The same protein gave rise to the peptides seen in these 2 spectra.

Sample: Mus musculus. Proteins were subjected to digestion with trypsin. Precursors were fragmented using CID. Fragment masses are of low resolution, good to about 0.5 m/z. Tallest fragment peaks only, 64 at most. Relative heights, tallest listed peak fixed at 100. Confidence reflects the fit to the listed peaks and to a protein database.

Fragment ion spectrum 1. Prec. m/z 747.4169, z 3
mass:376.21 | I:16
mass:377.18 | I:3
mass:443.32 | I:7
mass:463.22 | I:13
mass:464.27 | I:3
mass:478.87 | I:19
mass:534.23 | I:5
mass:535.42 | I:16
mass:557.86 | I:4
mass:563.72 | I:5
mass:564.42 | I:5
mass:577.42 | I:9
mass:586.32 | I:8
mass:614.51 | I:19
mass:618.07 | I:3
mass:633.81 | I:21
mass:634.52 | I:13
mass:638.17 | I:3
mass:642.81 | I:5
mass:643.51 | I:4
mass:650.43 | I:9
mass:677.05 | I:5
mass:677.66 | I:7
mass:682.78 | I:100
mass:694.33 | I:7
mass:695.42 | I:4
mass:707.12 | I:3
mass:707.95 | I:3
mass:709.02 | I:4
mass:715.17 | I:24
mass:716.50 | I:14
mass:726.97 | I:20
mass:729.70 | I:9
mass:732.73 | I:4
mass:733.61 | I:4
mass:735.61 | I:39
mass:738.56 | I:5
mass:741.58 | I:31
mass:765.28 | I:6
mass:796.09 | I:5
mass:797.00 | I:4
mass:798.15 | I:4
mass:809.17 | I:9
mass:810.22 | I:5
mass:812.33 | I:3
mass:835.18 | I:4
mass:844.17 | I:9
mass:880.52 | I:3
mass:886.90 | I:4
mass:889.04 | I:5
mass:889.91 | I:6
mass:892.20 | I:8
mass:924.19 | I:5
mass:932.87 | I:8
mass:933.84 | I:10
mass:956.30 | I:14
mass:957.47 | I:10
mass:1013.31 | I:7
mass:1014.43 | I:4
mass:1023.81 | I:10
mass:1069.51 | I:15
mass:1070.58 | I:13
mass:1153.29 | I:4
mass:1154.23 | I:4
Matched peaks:
- y1 +K[TMT6plex], 376.21
- y2 +S, 463.22
- y3 +A, 534.23
- y4 +C[Carbamidomethyl], 694.33
- y5 +D, 809.17
- y6 +F, 956.30
- y7 +G, 1013.31
- y9(2+) +GT, 586.32
- b9, 1069.51
- b9(2+), 535.42
- b10(2+) +G, 563.72
- b11(2+) +T, 614.51
- b13(2+) +GF, 716.50
- b17(2+), 932.87
- y6(2+) or b8(2+), 478.87
- b12-18(2+) or y10-18(2+), 633.81
- parent-18(3+), 741.58
- y1 iso1, 377.18
- y2 iso1, 464.27
- y5 iso1, 810.22
- y6 iso1, 957.47
- y7 iso1, 1014.43
Hits:
1) [TMT6plex]-AIVSTLAAIGTGFDC[Carbamidomethyl]ASK[TMT6plex] - secure, 99%

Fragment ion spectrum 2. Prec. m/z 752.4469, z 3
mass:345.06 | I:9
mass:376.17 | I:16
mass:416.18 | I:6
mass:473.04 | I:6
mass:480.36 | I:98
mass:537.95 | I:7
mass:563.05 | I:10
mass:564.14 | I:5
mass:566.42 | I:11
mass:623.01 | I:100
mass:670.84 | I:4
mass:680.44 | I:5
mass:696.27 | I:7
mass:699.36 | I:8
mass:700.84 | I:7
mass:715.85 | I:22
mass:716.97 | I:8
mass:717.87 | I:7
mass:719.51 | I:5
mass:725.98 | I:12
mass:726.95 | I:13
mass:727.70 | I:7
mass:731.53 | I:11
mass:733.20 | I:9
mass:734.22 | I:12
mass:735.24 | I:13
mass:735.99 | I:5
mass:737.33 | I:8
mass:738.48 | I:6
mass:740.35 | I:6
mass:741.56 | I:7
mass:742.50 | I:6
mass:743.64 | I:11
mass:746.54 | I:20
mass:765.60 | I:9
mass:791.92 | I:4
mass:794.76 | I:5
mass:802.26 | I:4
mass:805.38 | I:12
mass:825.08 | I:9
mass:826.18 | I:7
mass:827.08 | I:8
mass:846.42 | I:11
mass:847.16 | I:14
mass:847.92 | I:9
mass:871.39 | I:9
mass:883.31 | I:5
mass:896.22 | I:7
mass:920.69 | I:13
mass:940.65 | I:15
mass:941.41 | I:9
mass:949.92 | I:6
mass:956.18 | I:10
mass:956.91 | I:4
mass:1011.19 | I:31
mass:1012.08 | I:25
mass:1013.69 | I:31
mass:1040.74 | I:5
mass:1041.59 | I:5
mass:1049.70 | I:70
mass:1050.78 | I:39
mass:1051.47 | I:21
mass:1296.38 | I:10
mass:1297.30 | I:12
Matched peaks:
- y1 +K[TMT6plex], 376.17
- y2 +K[TMT6plex], 733.20
- y3 +L, 846.42
- y4(2+) +I, 480.36
- y6(2+) +GD, 566.42
- y7(2+) +L, 623.01
- y8(2+) +D, 680.44
- y9(2+) +A, 715.85
- y10(2+) +V, 765.60
- y11(2+) +Y, 847.16
- y12(2+) +F, 920.69
- y13(2+) +A, 956.18
- b1 +[TMT6plex]-D, 345.06
- b2 +A, 416.18
- b3 +F, 563.05
- b4 +Y, 725.98
- b5 +V, 825.08
- b6 +A, 896.22
- b7 +D, 1011.19
- b10 +LGD, 1296.38
- b13(2+) +ILK[TMT6plex], 940.65
- b11-18(2+), 696.27
- parent-18(3+), 746.54
- b7 iso1, 1012.08
Hits:
1) [TMT6plex]-DAFYVADLGDILK[TMT6plex]K[TMT6plex] - secure, 99%

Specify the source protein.
Ornithine decarboxylase (Odc1, P00860).

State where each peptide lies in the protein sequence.
DAFYVADLGDILKK (38-51), AIVSTLAAIGTGFDCASK (75-92).

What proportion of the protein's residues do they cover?
Sequence coverage is 7% (32 of 461 residues).